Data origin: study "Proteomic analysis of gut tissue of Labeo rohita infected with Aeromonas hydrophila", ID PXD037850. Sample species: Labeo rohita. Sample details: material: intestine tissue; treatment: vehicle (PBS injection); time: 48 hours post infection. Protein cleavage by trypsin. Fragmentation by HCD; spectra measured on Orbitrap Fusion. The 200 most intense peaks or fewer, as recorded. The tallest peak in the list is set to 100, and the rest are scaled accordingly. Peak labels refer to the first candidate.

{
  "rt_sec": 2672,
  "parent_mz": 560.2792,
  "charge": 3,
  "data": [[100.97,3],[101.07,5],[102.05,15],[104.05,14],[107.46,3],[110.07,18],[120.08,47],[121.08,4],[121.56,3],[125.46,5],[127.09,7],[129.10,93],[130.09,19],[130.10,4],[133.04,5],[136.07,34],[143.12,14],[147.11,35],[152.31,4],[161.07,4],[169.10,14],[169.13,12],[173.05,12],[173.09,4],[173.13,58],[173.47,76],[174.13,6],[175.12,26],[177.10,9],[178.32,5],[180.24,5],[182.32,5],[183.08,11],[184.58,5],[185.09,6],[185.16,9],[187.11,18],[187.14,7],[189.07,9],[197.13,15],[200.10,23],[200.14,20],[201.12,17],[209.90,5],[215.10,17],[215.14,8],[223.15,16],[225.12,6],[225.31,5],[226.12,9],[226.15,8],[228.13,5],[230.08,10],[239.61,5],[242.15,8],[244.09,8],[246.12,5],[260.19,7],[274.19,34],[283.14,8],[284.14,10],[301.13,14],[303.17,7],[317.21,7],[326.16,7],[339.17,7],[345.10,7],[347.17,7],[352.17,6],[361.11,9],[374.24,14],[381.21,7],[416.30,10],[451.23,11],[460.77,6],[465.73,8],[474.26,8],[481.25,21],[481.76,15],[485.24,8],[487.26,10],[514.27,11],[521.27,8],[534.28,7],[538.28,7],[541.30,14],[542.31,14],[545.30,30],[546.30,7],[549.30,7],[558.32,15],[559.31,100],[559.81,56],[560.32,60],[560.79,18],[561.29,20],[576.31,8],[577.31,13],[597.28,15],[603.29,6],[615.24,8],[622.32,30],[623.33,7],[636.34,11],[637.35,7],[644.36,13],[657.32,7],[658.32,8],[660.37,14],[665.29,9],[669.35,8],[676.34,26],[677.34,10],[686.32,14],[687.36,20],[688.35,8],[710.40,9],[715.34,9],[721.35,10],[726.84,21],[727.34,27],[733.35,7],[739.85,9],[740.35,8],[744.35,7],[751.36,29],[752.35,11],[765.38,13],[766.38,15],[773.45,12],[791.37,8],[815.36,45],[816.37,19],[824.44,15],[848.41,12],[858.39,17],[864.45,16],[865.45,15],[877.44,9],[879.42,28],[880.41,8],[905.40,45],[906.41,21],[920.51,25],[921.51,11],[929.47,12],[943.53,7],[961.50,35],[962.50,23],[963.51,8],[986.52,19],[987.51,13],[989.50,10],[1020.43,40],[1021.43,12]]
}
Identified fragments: y1+ +K at 147.11; y2+ +L at 260.19; y3+ +G at 317.21; y4+ +G at 374.24; y5+ +M[Oxidation] at 521.27; y6+ +T at 622.32; y7+ +E at 751.36; y8+ +L at 864.45; y12++ at 658.32; y13++ +Y at 739.85; b2+ +SL at 201.12; b6+ at 686.32; b7+ +E at 815.36; y1-H2O+ at 129.10; y1-NH3+ at 130.09; y6-CH4SO+ at 558.32; y7-CH4SO+ at 687.36; y7-H2O+ at 733.35; a2+ at 173.13; internal-GGL at 228.13; immonium Q at 101.07; immonium E at 102.05; immonium M at 104.05; immonium H at 110.07; immonium Y at 136.07; y1-H2O+ isotope at 130.10; a2+ isotope at 174.13; y6+ isotope at 623.33; y13++ isotope at 740.35; b7+ isotope at 816.37; y8+ isotope at 865.45
Possible peptides:
  SLYHGQELETM[Oxidation]GGLK | good
Modifications: oxidation on M11
Chemical formula: C72H115N19O25S
Calculated mass: 1677.8032 Da
Bond coverage: 11 of 14
Observed mass: 1677.816 Da